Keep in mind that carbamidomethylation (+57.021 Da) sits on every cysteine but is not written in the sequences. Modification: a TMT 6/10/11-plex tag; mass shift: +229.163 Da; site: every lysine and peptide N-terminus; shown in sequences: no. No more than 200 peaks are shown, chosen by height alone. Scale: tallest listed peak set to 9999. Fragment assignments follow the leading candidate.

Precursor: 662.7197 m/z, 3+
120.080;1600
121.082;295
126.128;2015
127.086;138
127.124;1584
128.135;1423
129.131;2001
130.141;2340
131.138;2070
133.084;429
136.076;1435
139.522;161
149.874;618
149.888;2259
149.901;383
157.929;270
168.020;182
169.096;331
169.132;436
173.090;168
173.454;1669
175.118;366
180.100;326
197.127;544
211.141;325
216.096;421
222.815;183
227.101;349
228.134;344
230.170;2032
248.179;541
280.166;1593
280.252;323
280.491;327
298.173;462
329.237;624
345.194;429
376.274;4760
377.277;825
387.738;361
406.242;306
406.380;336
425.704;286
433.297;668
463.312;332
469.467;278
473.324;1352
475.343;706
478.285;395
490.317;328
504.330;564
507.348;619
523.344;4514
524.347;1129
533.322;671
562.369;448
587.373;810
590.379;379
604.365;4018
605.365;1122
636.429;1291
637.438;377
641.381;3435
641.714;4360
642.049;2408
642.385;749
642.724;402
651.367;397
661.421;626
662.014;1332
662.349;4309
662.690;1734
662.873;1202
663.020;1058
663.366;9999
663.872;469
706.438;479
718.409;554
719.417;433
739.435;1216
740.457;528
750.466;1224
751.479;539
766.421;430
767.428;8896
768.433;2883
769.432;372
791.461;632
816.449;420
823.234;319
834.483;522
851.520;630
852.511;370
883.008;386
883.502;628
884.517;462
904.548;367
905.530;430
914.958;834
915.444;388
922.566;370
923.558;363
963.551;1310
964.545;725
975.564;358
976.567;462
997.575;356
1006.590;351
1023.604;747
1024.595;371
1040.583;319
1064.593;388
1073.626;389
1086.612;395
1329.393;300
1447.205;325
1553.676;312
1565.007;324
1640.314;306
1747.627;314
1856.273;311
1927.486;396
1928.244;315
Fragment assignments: 120.080 [imm F], 121.082 [imm F iso1], 126.128 [reporter], 127.124 [reporter], 128.135 [reporter], 129.131 [reporter], 130.141 [reporter], 131.138 [reporter], 136.076 [imm Y], 169.132 [internal-PV-CO], 173.090 [internal-TA], 197.127 [internal-PV], 216.096 [internal-TN], 228.134 [internal-NL], 230.170 [intact tag], 280.166 [internal-PVT-H2O], 298.173 [internal-PVT], 329.237 [b1], 376.274 [y1], 377.277 [y1 iso1], 523.344 [y2], 524.347 [y2 iso1], 533.322 [b3], 604.365 [b4], 605.365 [b4 iso1], 636.429 [y3], 637.438 [y3 iso1], 718.409 [y11-H2O^2+], 739.435 [a5], 750.466 [y4], 767.428 [b5], 768.433 [b5 iso1], 769.432 [b5 iso2], 834.483 [y5-NH3], 851.520 [y5], 904.548 [y6-H2O], 905.530 [y6-NH3], 922.566 [y6], 963.551 [b7], 1006.590 [y7-NH3], 1023.604 [y7], 1064.593 [b8]
Rank 1: VFGAYPVTATNLFK
Estimated confidence: 99%
Modified residues: only the fixed ones
Chemical formula: C90[13C]8H150N18[15N]2O23
Precursor mass error: -1.0 ppm
Share of listed intensity explained: 49%
Backbone bonds with an ion: 11 of 13
Protein match: Phytyl ester synthase 1, chloroplastic (PES1, Q9ZVN2)
Residues: 501-514
Neutral mass: 1985.137 Da
Order not fixed by the main ion series: F2-G3, P6-V7

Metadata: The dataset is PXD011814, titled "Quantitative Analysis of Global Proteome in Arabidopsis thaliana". Sample source (organism): Arabidopsis thaliana. Conditions of this sample: material: seedling. Protein digestion was performed with trypsin. Instrument used: Q Exactive. Fragmentation used: HCD.